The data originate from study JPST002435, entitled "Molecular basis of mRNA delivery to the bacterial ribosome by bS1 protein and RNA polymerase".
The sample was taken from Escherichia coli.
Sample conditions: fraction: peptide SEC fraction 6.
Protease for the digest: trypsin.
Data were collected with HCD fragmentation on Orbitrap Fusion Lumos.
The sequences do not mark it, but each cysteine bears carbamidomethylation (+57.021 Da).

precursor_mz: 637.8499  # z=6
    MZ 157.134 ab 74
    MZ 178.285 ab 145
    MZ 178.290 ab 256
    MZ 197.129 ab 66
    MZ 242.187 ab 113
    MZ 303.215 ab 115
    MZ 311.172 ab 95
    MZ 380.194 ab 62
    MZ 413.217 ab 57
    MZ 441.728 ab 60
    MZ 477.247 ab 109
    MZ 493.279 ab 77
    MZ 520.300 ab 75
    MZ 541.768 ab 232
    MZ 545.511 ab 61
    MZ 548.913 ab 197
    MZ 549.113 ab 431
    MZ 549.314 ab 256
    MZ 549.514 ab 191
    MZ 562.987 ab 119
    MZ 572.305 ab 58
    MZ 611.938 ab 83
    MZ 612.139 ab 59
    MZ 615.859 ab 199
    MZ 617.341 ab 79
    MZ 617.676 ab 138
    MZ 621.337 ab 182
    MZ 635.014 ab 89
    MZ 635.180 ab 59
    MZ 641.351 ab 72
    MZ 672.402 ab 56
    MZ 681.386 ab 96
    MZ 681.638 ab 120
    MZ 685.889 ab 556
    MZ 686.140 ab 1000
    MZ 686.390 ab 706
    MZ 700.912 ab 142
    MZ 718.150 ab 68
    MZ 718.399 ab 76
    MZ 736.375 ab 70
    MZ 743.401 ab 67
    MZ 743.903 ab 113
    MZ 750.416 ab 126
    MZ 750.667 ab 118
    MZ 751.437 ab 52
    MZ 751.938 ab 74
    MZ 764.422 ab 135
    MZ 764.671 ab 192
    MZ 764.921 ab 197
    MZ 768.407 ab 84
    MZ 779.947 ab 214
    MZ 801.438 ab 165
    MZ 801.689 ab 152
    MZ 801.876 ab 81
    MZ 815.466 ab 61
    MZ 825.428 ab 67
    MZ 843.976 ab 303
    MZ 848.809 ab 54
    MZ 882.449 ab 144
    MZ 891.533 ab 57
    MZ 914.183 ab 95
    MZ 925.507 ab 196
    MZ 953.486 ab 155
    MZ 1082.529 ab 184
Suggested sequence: EHLIQFGGAEPVEGKPIAVYGAGTGLGVAHLVHVDKR
How sure: 0.95
Other candidates: none close
Precursor error: +4.7 ppm
Intensity explained: 37%
Backbone bonds with an ion: 18 of 36
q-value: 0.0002
Protein match: Glucokinase (glk, P0A6V9)
Residues: 114-150
Taxon: Escherichia coli
Residues the ladder does not order: E1-L3, P11-V12, E13-V19, G27-D35, K36-R37
Explained peaks:
    MZ 157.134 ab 74 annotation none
    MZ 178.285 ab 145 annotation none
    MZ 178.290 ab 256 annotation none
    MZ 197.129 ab 66 annotation none
    MZ 242.187 ab 113 annotation none
    MZ 303.215 ab 115 annotation y2
    MZ 311.172 ab 95 annotation b5^2
    MZ 380.194 ab 62 annotation b3
    MZ 413.217 ab 57 annotation b7^2
    MZ 441.728 ab 60 annotation b8^2
    MZ 477.247 ab 109 annotation b9^2
    MZ 493.279 ab 77 annotation b4
    MZ 520.300 ab 75 annotation y15^3
    MZ 541.768 ab 232 annotation b10^2
    MZ 545.511 ab 61 annotation none
    MZ 548.913 ab 197 annotation none
    MZ 549.113 ab 431 annotation none
    MZ 549.314 ab 256 annotation none
    MZ 549.514 ab 191 annotation none
    MZ 562.987 ab 119 annotation y17^3
    MZ 572.305 ab 58 annotation none
    MZ 611.938 ab 83 annotation none
    MZ 612.139 ab 59 annotation none
    MZ 615.859 ab 199 annotation y11^2
    MZ 617.341 ab 79 annotation y18^3
    MZ 617.676 ab 138 annotation y18^3+i
    MZ 621.337 ab 182 annotation b5
    MZ 635.014 ab 89 annotation precursor-NH3^6
    MZ 635.180 ab 59 annotation precursor-NH3^6+i
    MZ 641.351 ab 72 annotation none
    MZ 672.402 ab 56 annotation y12^2
    MZ 681.386 ab 96 annotation none
    MZ 681.638 ab 120 annotation none
    MZ 685.889 ab 556 annotation none
    MZ 686.140 ab 1000 annotation none
    MZ 686.390 ab 706 annotation none
    MZ 700.912 ab 142 annotation y13^2
    MZ 718.150 ab 68 annotation none
    MZ 718.399 ab 76 annotation none
    MZ 736.375 ab 70 annotation none
    MZ 743.401 ab 67 annotation none
    MZ 743.903 ab 113 annotation none
    MZ 750.416 ab 126 annotation none
    MZ 750.667 ab 118 annotation none
    MZ 751.437 ab 52 annotation y14^2
    MZ 751.938 ab 74 annotation y14^2+i
    MZ 764.422 ab 135 annotation none
    MZ 764.671 ab 192 annotation none
    MZ 764.921 ab 197 annotation none
    MZ 768.407 ab 84 annotation b6
    MZ 779.947 ab 214 annotation y15^2
    MZ 801.438 ab 165 annotation none
    MZ 801.689 ab 152 annotation none
    MZ 801.876 ab 81 annotation none
    MZ 815.466 ab 61 annotation y16^2
    MZ 825.428 ab 67 annotation b7
    MZ 843.976 ab 303 annotation y17^2
    MZ 848.809 ab 54 annotation y25^3
    MZ 882.449 ab 144 annotation b8
    MZ 891.533 ab 57 annotation none
    MZ 914.183 ab 95 annotation y27^3
    MZ 925.507 ab 196 annotation y18^2
    MZ 953.486 ab 155 annotation b9
    MZ 1082.529 ab 184 annotation b10